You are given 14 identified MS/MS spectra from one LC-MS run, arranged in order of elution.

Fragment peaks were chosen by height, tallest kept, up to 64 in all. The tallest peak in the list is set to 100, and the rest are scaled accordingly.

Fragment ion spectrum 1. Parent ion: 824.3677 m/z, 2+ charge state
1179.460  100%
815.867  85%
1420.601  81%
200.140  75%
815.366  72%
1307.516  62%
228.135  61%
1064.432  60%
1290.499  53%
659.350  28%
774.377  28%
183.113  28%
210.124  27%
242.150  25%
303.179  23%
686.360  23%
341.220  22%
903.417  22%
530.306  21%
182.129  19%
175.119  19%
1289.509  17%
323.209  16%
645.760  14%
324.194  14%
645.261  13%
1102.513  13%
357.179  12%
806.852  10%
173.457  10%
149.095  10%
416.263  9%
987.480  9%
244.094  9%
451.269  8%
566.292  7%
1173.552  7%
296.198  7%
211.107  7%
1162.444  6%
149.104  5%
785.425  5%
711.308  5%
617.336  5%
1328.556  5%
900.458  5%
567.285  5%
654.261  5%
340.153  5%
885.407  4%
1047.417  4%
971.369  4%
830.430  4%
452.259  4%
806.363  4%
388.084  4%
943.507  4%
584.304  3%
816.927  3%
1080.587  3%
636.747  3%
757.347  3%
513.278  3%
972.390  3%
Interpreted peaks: 175.119 -> y1, 200.140 -> a2, 210.124 -> b2-H2O, 211.107 -> b2-NH3, 228.135 -> b2, 242.150 -> internal IQ, 244.094 -> internal QD, 303.179 -> y2, 323.209 -> b3-H2O, 324.194 -> b3-NH3, 341.220 -> b3, 357.179 -> internal IQD, 416.263 -> y3, 451.269 -> b4-H2O, 513.278 -> y4-NH3, 530.306 -> y4, 566.292 -> b5-H2O, 567.285 -> b5-NH3, 584.304 -> b5, 645.261 -> y10-H2O++, 645.760 -> y10-H2O++ isotope, 654.261 -> y10++, 659.350 -> y5, 757.347 -> y6-NH3, 774.377 -> y6, 815.366 -> parent-H2O++, 815.867 -> parent-H2O++ isotope, 885.407 -> y7-H2O, 903.417 -> y7, 971.369 -> b8-H2O, 1047.417 -> y8-NH3, 1064.432 -> y8, 1162.444 -> y9-NH3, 1179.460 -> y9, 1289.509 -> y10-H2O, 1290.499 -> y10-NH3, 1307.516 -> y10, 1420.601 -> y11
Plausible peptides:
1. QVIQDC[+58.0055]EDENIQR	90%
Protein: Integrin alpha-1 (Itga1, Q3V3R4)

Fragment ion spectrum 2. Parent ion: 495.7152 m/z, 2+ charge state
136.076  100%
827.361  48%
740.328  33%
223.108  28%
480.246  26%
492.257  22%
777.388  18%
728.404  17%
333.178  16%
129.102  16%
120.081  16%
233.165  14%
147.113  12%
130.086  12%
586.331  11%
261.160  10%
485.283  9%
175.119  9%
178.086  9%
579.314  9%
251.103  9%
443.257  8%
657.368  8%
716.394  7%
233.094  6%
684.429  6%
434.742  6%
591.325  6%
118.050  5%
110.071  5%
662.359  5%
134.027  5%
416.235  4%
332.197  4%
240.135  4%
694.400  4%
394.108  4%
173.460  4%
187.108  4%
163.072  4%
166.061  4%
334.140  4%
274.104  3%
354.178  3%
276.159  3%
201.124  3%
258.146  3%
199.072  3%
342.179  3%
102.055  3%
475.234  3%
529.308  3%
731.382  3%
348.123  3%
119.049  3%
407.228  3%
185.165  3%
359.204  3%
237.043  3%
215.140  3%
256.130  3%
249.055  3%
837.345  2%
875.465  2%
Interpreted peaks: 102.055 -> imm(E), 120.081 -> imm(F), 129.102 -> y1-H2O, 130.086 -> y1-NH3, 136.076 -> imm(Y), 147.113 -> y1, 223.108 -> a2, 233.094 -> b2-H2O, 249.055 -> internal SC[+58.0055], 251.103 -> b2, 258.146 -> y2-H2O, 276.159 -> y2, 333.178 -> y3, 334.140 -> internal FGE, 348.123 -> internal SC[+58.0055]V, 394.108 -> b3-H2O, 480.246 -> y4, 579.314 -> y5, 740.328 -> y6, 827.361 -> y7
Plausible peptides:
1. YSC[+58.0055]VFGEK	90%
Protein: Embigin (Emb, P21995)

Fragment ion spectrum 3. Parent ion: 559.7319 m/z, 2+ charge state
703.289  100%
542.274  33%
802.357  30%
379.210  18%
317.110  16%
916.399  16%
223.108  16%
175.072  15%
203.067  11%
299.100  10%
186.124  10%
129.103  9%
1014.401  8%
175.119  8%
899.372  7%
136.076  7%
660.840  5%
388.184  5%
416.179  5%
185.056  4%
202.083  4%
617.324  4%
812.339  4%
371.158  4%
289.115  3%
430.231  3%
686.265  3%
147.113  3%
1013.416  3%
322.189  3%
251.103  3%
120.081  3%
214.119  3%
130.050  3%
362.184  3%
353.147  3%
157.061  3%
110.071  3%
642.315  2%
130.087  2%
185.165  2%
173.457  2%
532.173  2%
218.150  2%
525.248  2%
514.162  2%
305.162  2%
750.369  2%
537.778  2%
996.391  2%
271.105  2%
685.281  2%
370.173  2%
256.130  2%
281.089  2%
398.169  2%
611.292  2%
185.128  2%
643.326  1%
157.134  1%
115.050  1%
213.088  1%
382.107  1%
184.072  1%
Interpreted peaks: 120.081 -> imm(F), 136.076 -> imm(Y), 175.072 -> a2, 175.119 -> y1, 184.072 -> internal SN-H2O, 185.056 -> b2-H2O, 186.124 -> internal NV-CO, 202.083 -> internal SN, 203.067 -> b2, 214.119 -> internal NV, 289.115 -> a3, 299.100 -> b3-H2O, 305.162 -> y2-NH3, 317.110 -> b3, 322.189 -> y2, 362.184 -> y3-NH3, 379.210 -> y3, 382.107 -> internal C[+58.0055]YG, 388.184 -> a4, 398.169 -> b4-H2O, 416.179 -> b4, 525.248 -> y4-NH3, 542.274 -> y4, 686.265 -> y5-NH3, 703.289 -> y5, 802.357 -> y6, 899.372 -> y7-NH3, 916.399 -> y7
Plausible peptides:
1. DSNVC[+58.0055]YGFR	90%
Protein: Alpha-2-macroglobulin-P (A2m, Q6GQT1)

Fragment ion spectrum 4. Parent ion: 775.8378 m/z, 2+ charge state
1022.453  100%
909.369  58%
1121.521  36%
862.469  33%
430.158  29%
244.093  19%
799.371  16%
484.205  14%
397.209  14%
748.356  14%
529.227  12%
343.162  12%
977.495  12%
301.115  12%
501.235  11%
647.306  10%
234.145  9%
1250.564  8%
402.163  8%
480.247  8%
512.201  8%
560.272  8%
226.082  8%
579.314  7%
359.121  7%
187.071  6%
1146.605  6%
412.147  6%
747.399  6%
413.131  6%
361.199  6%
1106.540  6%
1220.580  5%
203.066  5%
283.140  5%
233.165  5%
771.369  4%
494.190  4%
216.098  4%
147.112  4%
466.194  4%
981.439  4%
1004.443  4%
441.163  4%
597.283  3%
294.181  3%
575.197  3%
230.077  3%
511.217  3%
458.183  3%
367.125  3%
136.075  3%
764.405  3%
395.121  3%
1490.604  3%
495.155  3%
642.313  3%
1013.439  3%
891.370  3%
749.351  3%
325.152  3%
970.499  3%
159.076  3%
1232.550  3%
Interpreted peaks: 136.075 -> imm(Y), 147.112 -> y1, 159.076 -> a2, 187.071 -> b2, 216.098 -> internal NE-CO, 226.082 -> internal NE-H2O, 230.077 -> internal DN, 234.145 -> y2, 244.093 -> internal NE, 301.115 -> b3, 325.152 -> internal NEV-H2O, 343.162 -> internal NEV, 359.121 -> internal DNE, 397.209 -> y3, 402.163 -> a4, 412.147 -> b4-H2O, 413.131 -> b4-NH3, 430.158 -> b4, 458.183 -> internal DNEV, 501.235 -> a5, 511.217 -> b5-H2O, 512.201 -> b5-NH3, 529.227 -> b5, 560.272 -> y4, 642.313 -> b6, 647.306 -> y5, 748.356 -> y6, 749.351 -> y6 isotope, 909.369 -> y7, 1004.443 -> y8-H2O, 1022.453 -> y8, 1121.521 -> y9, 1232.550 -> y10-H2O, 1250.564 -> y10
Plausible peptides:
1. ADNEVIC[+58.0055]TSYYSK	90%
Protein: Laminin subunit alpha-1 (Lama1, P19137)

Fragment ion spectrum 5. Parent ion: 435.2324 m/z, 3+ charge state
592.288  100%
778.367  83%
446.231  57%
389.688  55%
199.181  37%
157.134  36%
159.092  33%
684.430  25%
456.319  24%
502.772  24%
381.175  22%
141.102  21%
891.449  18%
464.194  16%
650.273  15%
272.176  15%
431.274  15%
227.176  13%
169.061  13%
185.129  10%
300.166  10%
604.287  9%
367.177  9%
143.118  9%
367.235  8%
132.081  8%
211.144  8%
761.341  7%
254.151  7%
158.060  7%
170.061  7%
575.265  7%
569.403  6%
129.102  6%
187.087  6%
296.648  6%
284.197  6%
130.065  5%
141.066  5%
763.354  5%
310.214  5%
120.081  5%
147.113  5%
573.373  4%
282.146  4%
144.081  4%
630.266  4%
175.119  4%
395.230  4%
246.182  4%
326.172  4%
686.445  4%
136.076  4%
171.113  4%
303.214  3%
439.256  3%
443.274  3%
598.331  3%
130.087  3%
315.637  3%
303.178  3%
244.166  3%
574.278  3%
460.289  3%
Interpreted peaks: 129.102 -> y1-H2O, 130.087 -> y1-NH3, 143.118 -> internal GL-CO, 147.113 -> y1, 159.092 -> imm(W), 169.061 -> b2-H2O, 171.113 -> internal GL, 199.181 -> internal LL-CO, 227.176 -> internal LL, 272.176 -> internal LW-CO, 282.146 -> b3-H2O, 284.197 -> internal GLL, 296.648 -> y4++, 300.166 -> internal LW, 303.214 -> y2, 381.175 -> y5-NH3++, 389.688 -> y5++, 395.230 -> b4-H2O, 431.274 -> y3, 446.231 -> y6++, 502.772 -> y7++, 574.278 -> y4-H2O, 575.265 -> y4-NH3, 592.288 -> y4, 761.341 -> y5-NH3, 778.367 -> y5, 891.449 -> y6
Plausible peptides:
1. EGLLLWC[+58.0055]QRK	90%

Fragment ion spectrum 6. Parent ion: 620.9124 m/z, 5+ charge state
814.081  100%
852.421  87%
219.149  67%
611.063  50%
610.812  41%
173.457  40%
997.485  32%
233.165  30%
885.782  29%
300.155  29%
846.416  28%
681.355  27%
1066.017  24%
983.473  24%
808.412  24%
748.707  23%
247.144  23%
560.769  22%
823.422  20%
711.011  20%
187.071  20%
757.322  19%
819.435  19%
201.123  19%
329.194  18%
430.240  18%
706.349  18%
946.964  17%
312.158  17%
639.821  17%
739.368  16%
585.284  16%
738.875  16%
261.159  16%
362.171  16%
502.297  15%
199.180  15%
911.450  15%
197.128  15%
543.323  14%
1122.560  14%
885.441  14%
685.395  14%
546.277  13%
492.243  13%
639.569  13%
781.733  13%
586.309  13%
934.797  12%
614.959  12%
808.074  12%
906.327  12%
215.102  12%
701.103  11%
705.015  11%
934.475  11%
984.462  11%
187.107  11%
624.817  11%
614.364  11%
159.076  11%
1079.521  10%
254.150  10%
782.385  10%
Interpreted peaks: 159.076 -> a2, 187.071 -> b2, 187.107 -> internal VD-CO, 197.128 -> internal PV, 215.102 -> internal VD, 219.149 -> internal FV-CO, 233.165 -> internal IF-CO, 247.144 -> internal FV, 261.159 -> internal IF, 300.155 -> b3, 312.158 -> internal VDP, 329.194 -> y3, 362.171 -> internal FVD, 430.240 -> y4, 492.243 -> y9++, 543.323 -> y5, 560.769 -> y10++, 614.364 -> y6, 624.817 -> y11++, 681.355 -> y12++, 685.395 -> y7, 711.011 -> y19+++, 738.875 -> y13++, 739.368 -> y13++ isotope, 748.707 -> y20+++, 781.733 -> y21+++, 814.081 -> y22+++, 846.416 -> y8, 852.421 -> y23+++, 885.441 -> y24+++, 885.782 -> y24+++ isotope, 911.450 -> y16++, 934.475 -> y25+++, 934.797 -> y25+++ isotope, 946.964 -> y17++, 983.473 -> y9, 984.462 -> y9 isotope, 997.485 -> y18++, 1066.017 -> y19++, 1122.560 -> y20++
Plausible peptides:
1. ADIFVDPVLHTAC[+58.0055]ALDIKHHC[+58.0055]AAITPGR	90%
Protein: Golgi apparatus protein 1 (Glg1, Q61543)

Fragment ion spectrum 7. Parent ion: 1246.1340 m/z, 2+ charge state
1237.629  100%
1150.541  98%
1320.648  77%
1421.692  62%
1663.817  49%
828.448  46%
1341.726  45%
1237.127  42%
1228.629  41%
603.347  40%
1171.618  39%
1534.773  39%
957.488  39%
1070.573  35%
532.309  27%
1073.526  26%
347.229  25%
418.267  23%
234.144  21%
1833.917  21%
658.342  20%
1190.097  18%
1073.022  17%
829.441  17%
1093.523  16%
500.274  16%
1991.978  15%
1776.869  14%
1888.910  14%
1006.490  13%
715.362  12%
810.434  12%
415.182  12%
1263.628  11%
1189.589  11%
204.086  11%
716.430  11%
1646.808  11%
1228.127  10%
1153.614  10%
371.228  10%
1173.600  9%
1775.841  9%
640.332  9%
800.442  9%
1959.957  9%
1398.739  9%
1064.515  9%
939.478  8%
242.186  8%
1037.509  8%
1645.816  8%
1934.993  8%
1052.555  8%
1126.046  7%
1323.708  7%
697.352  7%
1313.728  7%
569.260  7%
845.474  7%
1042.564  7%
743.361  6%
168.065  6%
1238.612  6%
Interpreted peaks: 234.144 -> y2, 242.186 -> b2, 347.229 -> y3, 371.228 -> b3, 418.267 -> y4, 500.274 -> b4, 532.309 -> y5, 603.347 -> y6, 640.332 -> b6-H2O, 658.342 -> b6, 697.352 -> b7-H2O, 715.362 -> b7, 716.430 -> y7, 800.442 -> a8, 810.434 -> b8-H2O, 828.448 -> b8, 829.441 -> b8 isotope, 845.474 -> y8, 939.478 -> b9-H2O, 957.488 -> b9, 1006.490 -> y9, 1037.509 -> b20++, 1042.564 -> a10, 1052.555 -> b10-H2O, 1064.515 -> b21-NH3++, 1070.573 -> b10, 1073.022 -> b21++, 1073.526 -> b21++ isotope, 1093.523 -> y10, 1150.541 -> y11, 1153.614 -> b11-H2O, 1171.618 -> b11, 1189.589 -> y23++, 1190.097 -> y23++ isotope, 1228.629 -> b12, 1237.127 -> parent-H2O++, 1237.629 -> parent-NH3++, 1263.628 -> y12, 1313.728 -> a13, 1320.648 -> y13, 1323.708 -> b13-H2O, 1341.726 -> b13, 1398.739 -> b14, 1421.692 -> y14, 1534.773 -> y15, 1645.816 -> y16-H2O, 1646.808 -> b16, 1663.817 -> y16, 1775.841 -> b17, 1776.869 -> b17 isotope, 1833.917 -> y18, 1888.910 -> b18, 1934.993 -> y19, 1959.957 -> b19, 1991.978 -> y20
Plausible peptides:
1. IKEEGTGIELTGIGSC[+58.0055]EIANALSK	90%
Protein: Pregnancy zone protein (Pzp, Q61838)

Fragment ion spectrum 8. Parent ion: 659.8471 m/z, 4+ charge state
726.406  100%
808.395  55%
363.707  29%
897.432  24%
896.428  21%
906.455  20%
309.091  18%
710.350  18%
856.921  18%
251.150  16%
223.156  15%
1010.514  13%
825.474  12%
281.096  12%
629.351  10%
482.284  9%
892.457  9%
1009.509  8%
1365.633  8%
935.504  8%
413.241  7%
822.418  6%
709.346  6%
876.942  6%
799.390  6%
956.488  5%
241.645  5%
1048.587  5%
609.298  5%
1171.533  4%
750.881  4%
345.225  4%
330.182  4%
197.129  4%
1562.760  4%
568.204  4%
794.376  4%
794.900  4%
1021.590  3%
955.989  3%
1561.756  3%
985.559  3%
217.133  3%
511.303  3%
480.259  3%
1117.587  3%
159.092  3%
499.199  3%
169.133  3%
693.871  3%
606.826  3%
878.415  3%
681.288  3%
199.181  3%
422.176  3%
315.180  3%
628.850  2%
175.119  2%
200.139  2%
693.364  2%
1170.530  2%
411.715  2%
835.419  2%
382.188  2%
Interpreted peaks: 169.133 -> internal PV-CO, 175.119 -> y1, 197.129 -> internal PV, 223.156 -> a2, 241.645 -> y4++, 251.150 -> b2, 315.180 -> y5++, 345.225 -> y3, 363.707 -> y6++, 382.188 -> internal PFH, 411.715 -> b7++, 413.241 -> y7++, 482.284 -> y4, 499.199 -> b4, 511.303 -> y9++, 628.850 -> b11++, 629.351 -> y5, 693.364 -> b12++, 693.871 -> b12++ isotope, 726.406 -> y6, 750.881 -> b13++, 794.900 -> y14++, 799.390 -> b14-H2O++, 808.395 -> b14++, 822.418 -> b7, 825.474 -> y7, 856.921 -> b15++, 906.455 -> b16++, 935.504 -> b8, 955.989 -> b17++, 956.488 -> b17++ isotope, 1021.590 -> y9, 1048.587 -> b9
Plausible peptides:
1. HISC[+58.0055]PLLILHAEDDPVVPFHLGR	90%
Protein: Lysophosphatidylserine lipase ABHD12 (Abhd12, Q99LR1)

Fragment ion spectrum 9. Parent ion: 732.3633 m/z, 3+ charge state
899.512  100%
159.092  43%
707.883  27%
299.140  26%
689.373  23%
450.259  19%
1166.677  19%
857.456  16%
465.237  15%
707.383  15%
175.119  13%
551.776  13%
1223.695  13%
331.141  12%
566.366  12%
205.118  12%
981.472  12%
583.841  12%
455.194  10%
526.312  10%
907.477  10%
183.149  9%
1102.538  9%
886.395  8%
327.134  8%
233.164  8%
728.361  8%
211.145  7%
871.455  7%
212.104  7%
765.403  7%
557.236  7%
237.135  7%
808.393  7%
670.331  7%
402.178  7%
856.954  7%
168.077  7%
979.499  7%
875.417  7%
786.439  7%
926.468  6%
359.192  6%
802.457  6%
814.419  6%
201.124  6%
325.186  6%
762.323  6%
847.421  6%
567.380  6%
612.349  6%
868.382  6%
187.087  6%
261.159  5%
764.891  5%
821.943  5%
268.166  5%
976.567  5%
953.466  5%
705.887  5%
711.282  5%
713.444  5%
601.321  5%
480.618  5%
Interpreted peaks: 159.092 -> imm(W), 175.119 -> y1, 183.149 -> internal LP-CO, 211.145 -> internal LP, 212.104 -> internal GPG, 268.166 -> internal PGL, 299.140 -> a2, 325.186 -> internal GPGL, 327.134 -> b2, 450.259 -> y7++, 455.194 -> b3, 526.312 -> y4, 583.841 -> y10++, 612.349 -> y11++, 689.373 -> y5, 802.457 -> y6, 814.419 -> y14++, 899.512 -> y7, 926.468 -> y16-NH3++, 1166.677 -> y10, 1223.695 -> y11
Plausible peptides:
1. YYQLGC[+58.0055]WGPGLPLYTLHR	90%
Protein: Dipeptidyl peptidase 4 (Dpp4, P28843)

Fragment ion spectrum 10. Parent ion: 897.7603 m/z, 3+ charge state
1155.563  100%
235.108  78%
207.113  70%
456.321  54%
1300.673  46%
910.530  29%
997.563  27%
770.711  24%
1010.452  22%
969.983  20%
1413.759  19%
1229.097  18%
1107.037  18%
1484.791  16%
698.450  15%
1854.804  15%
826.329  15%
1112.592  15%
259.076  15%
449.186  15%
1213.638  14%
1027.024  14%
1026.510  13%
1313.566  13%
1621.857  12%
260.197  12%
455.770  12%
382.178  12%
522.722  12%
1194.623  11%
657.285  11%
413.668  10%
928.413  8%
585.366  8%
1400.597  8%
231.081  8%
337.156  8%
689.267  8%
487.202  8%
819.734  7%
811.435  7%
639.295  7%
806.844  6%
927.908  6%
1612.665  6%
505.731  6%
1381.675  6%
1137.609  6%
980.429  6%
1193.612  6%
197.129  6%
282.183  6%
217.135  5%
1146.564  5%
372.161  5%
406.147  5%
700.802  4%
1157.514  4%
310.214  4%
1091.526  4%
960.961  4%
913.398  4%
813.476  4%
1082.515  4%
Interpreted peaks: 197.129 -> internal PV, 207.113 -> a2, 231.081 -> internal PC[+58.0055]-CO, 235.108 -> b2, 259.076 -> internal PC[+58.0055], 260.197 -> y2, 310.214 -> internal PVL, 372.161 -> internal PC[+58.0055]I, 382.178 -> b3, 406.147 -> internal FPC[+58.0055], 455.770 -> y8++, 456.321 -> y4, 585.366 -> y5, 689.267 -> internal PC[+58.0055]IGC[+58.0055]V, 698.450 -> y6, 770.711 -> y21+++, 811.435 -> y15++, 813.476 -> y7, 819.734 -> y22+++, 910.530 -> y8, 969.983 -> y18++, 997.563 -> y9, 1107.037 -> y20++, 1112.592 -> y10, 1146.564 -> y21-H2O++, 1155.563 -> y21++, 1213.638 -> y11, 1229.097 -> y22++, 1300.673 -> y12, 1413.759 -> y13, 1484.791 -> y14, 1621.857 -> y15
Plausible peptides:
1. AYFPC[+58.0055]IGC[+58.0055]VHAISTDSPDLEPVLK	90%
Protein: Kininogen-1 (Kng1, O08677)

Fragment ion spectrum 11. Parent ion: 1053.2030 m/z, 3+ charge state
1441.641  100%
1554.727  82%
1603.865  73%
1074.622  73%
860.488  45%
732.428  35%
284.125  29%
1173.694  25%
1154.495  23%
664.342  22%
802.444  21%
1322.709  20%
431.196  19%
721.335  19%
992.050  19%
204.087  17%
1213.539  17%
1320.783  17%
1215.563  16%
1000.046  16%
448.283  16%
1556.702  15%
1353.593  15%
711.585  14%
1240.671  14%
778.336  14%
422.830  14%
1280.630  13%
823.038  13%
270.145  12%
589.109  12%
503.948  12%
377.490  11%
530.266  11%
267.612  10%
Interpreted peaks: 270.145 -> b3-H2O, 284.125 -> internal PAD, 431.196 -> internal PADF, 448.283 -> y4, 530.266 -> internal PADFV, 664.342 -> b6, 721.335 -> b13++, 732.428 -> y7, 802.444 -> y15++, 860.488 -> y8, 1074.622 -> y10, 1173.694 -> y11, 1213.539 -> b11, 1320.783 -> y12, 1441.641 -> b13, 1554.727 -> b14, 1603.865 -> y15
Plausible peptides:
1. SSIYGRPGAC[+58.0055]YIDIPADFVTLQANVTSIK	90%
Protein: 2-hydroxyacyl-CoA lyase 1 (Hacl1, Q9QXE0)

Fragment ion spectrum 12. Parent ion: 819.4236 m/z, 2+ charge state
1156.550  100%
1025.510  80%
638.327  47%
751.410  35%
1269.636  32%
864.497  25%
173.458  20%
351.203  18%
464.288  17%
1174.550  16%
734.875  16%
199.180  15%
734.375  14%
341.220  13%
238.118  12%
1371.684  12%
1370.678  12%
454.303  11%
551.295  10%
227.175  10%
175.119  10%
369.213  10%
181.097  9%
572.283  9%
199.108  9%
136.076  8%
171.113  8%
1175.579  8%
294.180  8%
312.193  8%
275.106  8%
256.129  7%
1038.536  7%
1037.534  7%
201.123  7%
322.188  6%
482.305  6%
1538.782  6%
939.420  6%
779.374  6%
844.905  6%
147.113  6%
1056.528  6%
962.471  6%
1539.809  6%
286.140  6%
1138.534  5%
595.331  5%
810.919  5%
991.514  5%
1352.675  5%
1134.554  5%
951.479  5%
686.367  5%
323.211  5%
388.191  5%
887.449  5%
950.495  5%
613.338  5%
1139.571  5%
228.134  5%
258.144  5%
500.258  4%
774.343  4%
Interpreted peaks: 171.113 -> b2, 175.119 -> y1, 181.097 -> internal PT-H2O, 199.108 -> internal PT, 199.180 -> internal LL-CO, 201.123 -> internal LS, 227.175 -> internal LL, 238.118 -> internal GPT-H2O, 256.129 -> internal GPT, 275.106 -> internal C[+58.0055]L, 294.180 -> internal PTL-H2O, 312.193 -> internal PTL, 322.188 -> y2, 341.220 -> a4, 351.203 -> b4-H2O, 369.213 -> b4, 388.191 -> internal C[+58.0055]LL, 464.288 -> b5-H2O, 551.295 -> y4, 595.331 -> b6-H2O, 613.338 -> b6, 638.327 -> y5, 734.375 -> y12++, 734.875 -> y12++ isotope, 751.410 -> y6, 810.919 -> parent-NH3++, 864.497 -> y7, 1025.510 -> y8, 1138.534 -> y9-H2O, 1156.550 -> y9, 1269.636 -> y10, 1352.675 -> y11-H2O, 1370.678 -> y11, 1371.684 -> y11 isotope
Plausible peptides:
1. LGPTLMC[+58.0055]LLSTQFR	90%
Protein: Peroxidasin homolog (Pxdn, Q3UQ28)

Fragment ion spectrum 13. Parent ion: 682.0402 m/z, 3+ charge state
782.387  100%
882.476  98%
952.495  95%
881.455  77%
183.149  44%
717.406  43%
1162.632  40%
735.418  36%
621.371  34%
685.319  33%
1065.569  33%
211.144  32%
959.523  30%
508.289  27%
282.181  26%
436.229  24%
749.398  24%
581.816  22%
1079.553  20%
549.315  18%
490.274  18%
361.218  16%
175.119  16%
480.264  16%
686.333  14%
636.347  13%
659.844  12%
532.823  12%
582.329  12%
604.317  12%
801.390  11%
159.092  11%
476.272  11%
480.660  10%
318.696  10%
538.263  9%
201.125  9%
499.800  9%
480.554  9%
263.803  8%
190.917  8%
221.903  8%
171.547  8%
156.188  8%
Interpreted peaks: 175.119 -> y1, 183.149 -> internal PL-CO, 201.125 -> internal LS, 211.144 -> internal PL, 282.181 -> internal PLA, 361.218 -> y3, 436.229 -> b4, 490.274 -> b9++, 508.289 -> y4, 549.315 -> b5, 581.816 -> y10++, 582.329 -> b11++, 621.371 -> y5, 636.347 -> b6, 717.406 -> b7-H2O, 735.418 -> b7, 782.387 -> y6, 881.455 -> y7, 882.476 -> b8, 952.495 -> y8, 1065.569 -> y9, 1162.632 -> y10
Plausible peptides:
1. AQHVLSVFPLAVC[+58.0055]IFSVR	90%
Protein: Ceramide synthase 5 (Cers5, Q9D6K9)

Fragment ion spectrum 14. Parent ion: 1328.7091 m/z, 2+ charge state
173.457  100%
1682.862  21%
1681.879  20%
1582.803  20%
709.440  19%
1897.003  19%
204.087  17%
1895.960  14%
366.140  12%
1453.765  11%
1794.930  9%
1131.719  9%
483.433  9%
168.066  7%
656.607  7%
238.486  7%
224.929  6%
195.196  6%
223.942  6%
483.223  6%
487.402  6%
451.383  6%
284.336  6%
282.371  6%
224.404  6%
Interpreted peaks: 709.440 -> y7, 1131.719 -> y11, 1453.765 -> y13, 1582.803 -> y14, 1681.879 -> y15, 1682.862 -> y15 isotope, 1794.930 -> y16, 1895.960 -> y17
Plausible peptides:
1. FSSAVGLVTIVEC[+58.0055]C[+58.0055]PVLLGPPLLGR	90%
Protein: Monocarboxylate transporter 1 (Slc16a1, P53986)

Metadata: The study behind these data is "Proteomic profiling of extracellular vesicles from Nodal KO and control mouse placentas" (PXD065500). Derived from Mus musculus. EVs from digested placenta isolated by size exclusion chromatography; proteins stacked in SDS-PAGE gel band, reduced, alkylated, trypsin digested; nanoLC EASY-Spray C18, 3 h gradient, Orbitrap Fusion, HCD. Sample conditions: material: placental extracellular vesicles; time: embryonic day 10.5; extract: size exclusion chromatography EVs, gel band. The protease used was trypsin. Spectra were acquired on Orbitrap Fusion.